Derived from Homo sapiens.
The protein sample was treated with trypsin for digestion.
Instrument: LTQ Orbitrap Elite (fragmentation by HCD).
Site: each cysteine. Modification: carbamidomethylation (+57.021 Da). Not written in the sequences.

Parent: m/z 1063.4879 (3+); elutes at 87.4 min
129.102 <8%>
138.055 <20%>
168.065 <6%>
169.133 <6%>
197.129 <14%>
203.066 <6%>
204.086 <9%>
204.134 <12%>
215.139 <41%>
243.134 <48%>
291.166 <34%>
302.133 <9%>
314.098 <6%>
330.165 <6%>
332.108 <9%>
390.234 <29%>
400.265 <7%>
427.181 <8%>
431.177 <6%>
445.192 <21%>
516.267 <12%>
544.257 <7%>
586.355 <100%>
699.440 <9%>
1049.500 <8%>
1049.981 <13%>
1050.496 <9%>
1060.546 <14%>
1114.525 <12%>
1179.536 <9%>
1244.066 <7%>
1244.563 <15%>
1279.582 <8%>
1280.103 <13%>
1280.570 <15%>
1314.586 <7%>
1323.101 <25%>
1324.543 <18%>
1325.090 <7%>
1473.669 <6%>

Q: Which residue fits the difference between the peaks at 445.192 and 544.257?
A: It works out to 99.065, which fits valine (V) (residue mass 99.068).

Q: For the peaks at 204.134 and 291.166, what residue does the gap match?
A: Taking the difference yields 87.032, in agreement with serine (S), residue mass 87.032.

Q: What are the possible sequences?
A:
1) LESDVSAQ[+0.9840]MEYCRTPCTVSCNIPVVSGK (prob. 95%)

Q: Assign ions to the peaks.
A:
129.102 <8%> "y1-H2O"
138.055 <20%> "?"
168.065 <6%> "?"
169.133 <6%> "int(PV-CO)"
197.129 <14%> "int(PV)"
203.066 <6%> "int(SD)"
204.086 <9%> "?"
204.134 <12%> "y2"
215.139 <41%> "a2"
243.134 <48%> "b2"
291.166 <34%> "y3"
302.133 <9%> "int(SDV)"
314.098 <6%> "int(ESD-H2O)"
330.165 <6%> "b3"
332.108 <9%> "int(ESD)"
390.234 <29%> "y4"
400.265 <7%> "?"
427.181 <8%> "b4-H2O"
431.177 <6%> "int(ESDV)"
445.192 <21%> "b4"
516.267 <12%> "a5"
544.257 <7%> "b5"
586.355 <100%> "y6"
699.440 <9%> "y7"
1049.500 <8%> "y18²⁺"
1049.981 <13%> "?"
1050.496 <9%> "?"
1060.546 <14%> "y10"
1114.525 <12%> "?"
1179.536 <9%> "y20²⁺"
1244.066 <7%> "y21²⁺"
1244.563 <15%> "y21²⁺ iso1"
1279.582 <8%> "y22²⁺"
1280.103 <13%> "?"
1280.570 <15%> "?"
1314.586 <7%> "y23-NH3²⁺"
1323.101 <25%> "y23²⁺"
1324.543 <18%> "?"
1325.090 <7%> "?"
1473.669 <6%> "y26²⁺"

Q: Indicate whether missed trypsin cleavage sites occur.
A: 1: after R13.

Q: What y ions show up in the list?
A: y2, y3, y4, y6, y7, y10, y18, y20, y21, y22, y23 and y26.

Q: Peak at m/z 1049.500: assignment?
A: At m/z 1049.500 the ion is y18²⁺, which denotes the last 18 residues (YCRTPCTVSCNIPVVSGK), charge 2+.

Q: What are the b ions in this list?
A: b2, b3, b4 and b5.